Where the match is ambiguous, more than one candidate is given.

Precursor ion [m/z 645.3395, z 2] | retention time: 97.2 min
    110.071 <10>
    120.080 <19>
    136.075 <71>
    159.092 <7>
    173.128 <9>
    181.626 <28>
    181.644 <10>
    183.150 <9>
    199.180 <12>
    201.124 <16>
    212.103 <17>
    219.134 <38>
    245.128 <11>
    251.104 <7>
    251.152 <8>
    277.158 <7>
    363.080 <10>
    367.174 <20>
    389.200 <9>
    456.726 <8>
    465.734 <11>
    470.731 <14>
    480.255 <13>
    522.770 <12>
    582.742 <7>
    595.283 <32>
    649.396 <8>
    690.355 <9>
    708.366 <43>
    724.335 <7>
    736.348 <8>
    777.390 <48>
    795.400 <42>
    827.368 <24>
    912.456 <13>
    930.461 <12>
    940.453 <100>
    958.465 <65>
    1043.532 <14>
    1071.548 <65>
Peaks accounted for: [(219.134, "y2"), (367.174, "b3"), (480.255, "b4"), (595.283, "b5"), (708.366, "b6"), (795.400, "b7"), (958.465, "b8"), (1071.548, "b9"), (201.124, "y2-18"), (212.103, "b2-18"), (690.355, "b6-18"), (777.390, "b7-18"), (389.200, "b7-18^2"), (940.453, "b8-18"), (470.731, "b8-18^2"), (251.104, "SY internal"), (251.152, "HL internal"), (110.071, "Imm-H"), (136.075, "Imm-Y")]
Best match: TQHLDLSYLLS
Assignment confidence: confident, 99%
Alternatives: nothing close
Modified residues: none; Elemental formula: C58H92N14O19; Error: -1.4 ppm; Share of listed intensity explained: 72%; Cleavages seen: 7 of 10; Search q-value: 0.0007; Measured neutral mass: 1288.664 Da; Residues whose order the peaks leave open: T1-H3, L10-S11

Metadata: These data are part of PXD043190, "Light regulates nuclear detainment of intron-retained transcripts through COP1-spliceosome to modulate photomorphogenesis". Sample organism: Arabidopsis thaliana. Sample details: genotype: DCS2 overexpression (YFP tag); treatment: immunoprecipitation bait DCS2 (YFP tag). Digestion enzyme: trypsin. Setup: Orbitrap Fusion, HCD.